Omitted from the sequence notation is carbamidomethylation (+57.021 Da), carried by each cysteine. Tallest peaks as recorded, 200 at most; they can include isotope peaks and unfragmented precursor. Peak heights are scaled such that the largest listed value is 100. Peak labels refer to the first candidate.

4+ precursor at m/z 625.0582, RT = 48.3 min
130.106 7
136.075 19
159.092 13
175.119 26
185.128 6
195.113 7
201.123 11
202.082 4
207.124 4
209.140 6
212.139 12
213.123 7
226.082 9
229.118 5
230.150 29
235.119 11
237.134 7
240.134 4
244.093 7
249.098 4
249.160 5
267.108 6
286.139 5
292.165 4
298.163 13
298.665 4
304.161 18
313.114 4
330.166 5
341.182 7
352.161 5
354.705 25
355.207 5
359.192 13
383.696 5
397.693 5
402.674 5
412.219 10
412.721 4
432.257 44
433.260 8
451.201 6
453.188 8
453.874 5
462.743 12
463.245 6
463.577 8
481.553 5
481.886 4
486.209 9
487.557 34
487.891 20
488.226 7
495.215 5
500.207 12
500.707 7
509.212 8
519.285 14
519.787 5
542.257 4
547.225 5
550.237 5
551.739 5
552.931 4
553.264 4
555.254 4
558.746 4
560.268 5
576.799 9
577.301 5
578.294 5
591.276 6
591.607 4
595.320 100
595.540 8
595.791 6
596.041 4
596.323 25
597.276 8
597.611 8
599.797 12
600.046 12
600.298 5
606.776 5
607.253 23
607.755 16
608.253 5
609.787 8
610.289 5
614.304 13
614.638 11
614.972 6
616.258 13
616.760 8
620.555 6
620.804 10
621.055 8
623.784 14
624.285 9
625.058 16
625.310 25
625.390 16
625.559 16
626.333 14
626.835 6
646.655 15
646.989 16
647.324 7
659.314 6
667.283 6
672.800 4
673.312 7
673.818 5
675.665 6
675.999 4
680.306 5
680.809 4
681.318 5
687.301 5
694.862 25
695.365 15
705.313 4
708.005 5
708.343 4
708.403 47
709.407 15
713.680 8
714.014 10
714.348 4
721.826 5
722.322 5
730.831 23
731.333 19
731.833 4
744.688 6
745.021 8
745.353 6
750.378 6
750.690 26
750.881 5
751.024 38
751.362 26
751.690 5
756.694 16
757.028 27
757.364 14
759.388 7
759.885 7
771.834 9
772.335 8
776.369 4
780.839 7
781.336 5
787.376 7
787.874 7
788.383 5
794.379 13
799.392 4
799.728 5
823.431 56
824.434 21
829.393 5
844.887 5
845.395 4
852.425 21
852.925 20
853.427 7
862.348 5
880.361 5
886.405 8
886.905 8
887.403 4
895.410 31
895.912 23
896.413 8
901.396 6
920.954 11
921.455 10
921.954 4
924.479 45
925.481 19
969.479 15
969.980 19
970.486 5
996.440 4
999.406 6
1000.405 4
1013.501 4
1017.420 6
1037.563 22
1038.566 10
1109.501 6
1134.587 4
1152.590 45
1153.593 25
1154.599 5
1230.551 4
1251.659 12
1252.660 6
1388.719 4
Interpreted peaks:
m/z 175.119: y1
m/z 304.161: y2
m/z 432.257: y3
m/z 595.320: y4
m/z 298.163: y4^2
m/z 708.403: y5
m/z 354.705: y5^2
m/z 823.431: y6
m/z 412.219: y6^2
m/z 924.479: y7
m/z 462.743: y7^2
m/z 1037.563: y8
m/z 519.285: y8^2
m/z 1152.590: y9
m/z 576.799: y9^2
m/z 1251.659: y10
m/z 1388.719: y11
m/z 694.862: y11^2
m/z 463.577: y11^3
m/z 759.388: y12^2
m/z 852.425: y13^2
m/z 920.954: y14^2
m/z 614.304: y14^3
m/z 969.479: y15^2
m/z 646.655: y15^3
m/z 675.665: y16^3
m/z 713.680: y17^3
m/z 756.694: y18^3
m/z 799.392: y19^3
m/z 599.797: y19^4
m/z 230.150: b2
m/z 359.192: b3
m/z 560.268: b5
m/z 794.379: b7
m/z 397.693: b7^2
m/z 1109.501: b9
m/z 555.254: b9^2
m/z 673.312: b11^2
m/z 730.831: b12^2
m/z 487.557: b12^3
m/z 787.376: b13^2
m/z 895.410: b15^2
m/z 597.276: b15^3
m/z 578.294: y4-17
m/z 1134.587: y9-18
m/z 750.378: y12-18^2
m/z 212.139: b2-18
m/z 213.123: b2-17
m/z 341.182: b3-18
m/z 542.257: b5-18
m/z 776.369: b7-18
m/z 721.826: b12-18^2
m/z 722.322: b12-17^2
m/z 886.405: b15-18^2
m/z 620.555: parent-18^4
m/z 620.804: parent-17^4
m/z 625.058: parent^4
m/z 201.123: internal-DL-28
m/z 202.082: internal-NS
m/z 207.124: internal-PH-28
m/z 209.140: internal-HV-28
m/z 226.082: internal-EN-18
m/z 229.118: internal-DL
m/z 235.119: internal-PH
m/z 237.134: internal-HV
m/z 244.093: internal-EN
m/z 249.098: internal-EH-18
m/z 267.108: internal-EH
m/z 292.165: internal-YK
m/z 330.166: internal-DLT
m/z 352.161: internal-HVD
m/z 453.188: internal-HWE
m/z 550.237: internal-PHWE
m/z 687.301: internal-PHWEH
m/z 136.075: Imm-Y
m/z 159.092: Imm-W
m/z 298.665: y4^2 isotope
m/z 355.207: y5^2 isotope
m/z 412.721: y6^2 isotope
m/z 433.260: y3 isotope
m/z 463.245: y7^2 isotope
m/z 487.891: b12^3 isotope
m/z 488.226: b12^3 2nd isotope
m/z 519.787: y8^2 isotope
m/z 577.301: y9^2 isotope
m/z 597.611: b15^3 isotope
m/z 600.046: y19^4 isotope
m/z 600.298: y19^4 2nd isotope
m/z 614.638: y14^3 isotope
m/z 614.972: y14^3 2nd isotope
m/z 621.055: parent-17^4 isotope
m/z 625.310: parent^4 isotope
m/z 625.559: parent^4 2nd isotope
m/z 646.989: y15^3 isotope
m/z 647.324: y15^3 2nd isotope
m/z 673.818: b11^2 isotope
m/z 675.999: y16^3 isotope
m/z 695.365: y11^2 isotope
m/z 709.407: y5 isotope
m/z 714.014: y17^3 isotope
m/z 714.348: y17^3 2nd isotope
m/z 731.333: b12^2 isotope
m/z 731.833: b12^2 2nd isotope
m/z 750.881: y12-18^2 isotope
m/z 757.028: y18^3 isotope
m/z 757.364: y18^3 2nd isotope
m/z 759.885: y12^2 isotope
m/z 787.874: b13^2 isotope
m/z 788.383: b13^2 2nd isotope
m/z 799.728: y19^3 isotope
m/z 824.434: y6 isotope
m/z 852.925: y13^2 isotope
m/z 853.427: y13^2 2nd isotope
m/z 886.905: b15-18^2 isotope
m/z 887.403: b15-18^2 2nd isotope
m/z 895.912: b15^2 isotope
m/z 896.413: b15^2 2nd isotope
m/z 921.455: y14^2 isotope
m/z 921.954: y14^2 2nd isotope
m/z 925.481: y7 isotope
m/z 969.980: y15^2 isotope
m/z 970.486: y15^2 2nd isotope
m/z 1038.566: y8 isotope
m/z 1153.593: y9 isotope
m/z 1154.599: y9 2nd isotope
m/z 1252.660: y10 isotope
Putative peptide: TKENSPHWEHVDLTDIYKER (high)
Chemical formula: C110H165N31O36
Calculated mass: 2496.2034 Da
Bonds covered: 19 of 19
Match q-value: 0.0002
Source protein: Glutamate receptor ionotropic, NMDA 2B (Grin2b, Q01097)
Protein positions: 1139-1158
Measured neutral mass: 2496.204 Da
Residues whose order the peaks leave open: none

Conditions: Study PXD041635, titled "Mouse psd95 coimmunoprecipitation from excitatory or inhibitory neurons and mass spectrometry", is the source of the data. Organism of origin: Mus musculus. GFP nanobody immunoisolation; DTT reduction, IAA alkylation, TCA/acetone precipitation, trypsin/LysC digestion, HLB desalting; 20% of peptides analysed by nano-LC-MS/MS on a Q Exactive Plus with an 85 min gradient. Experimental condition: genotype: PSD95-GFP knock-in, Cre in CaMKII excitatory neurons; neuron type: excitatory; extract: GFP nanobody pull-down of PSD95 complexes. The enzyme used for digestion was trypsin. Fragmentation was carried out by HCD.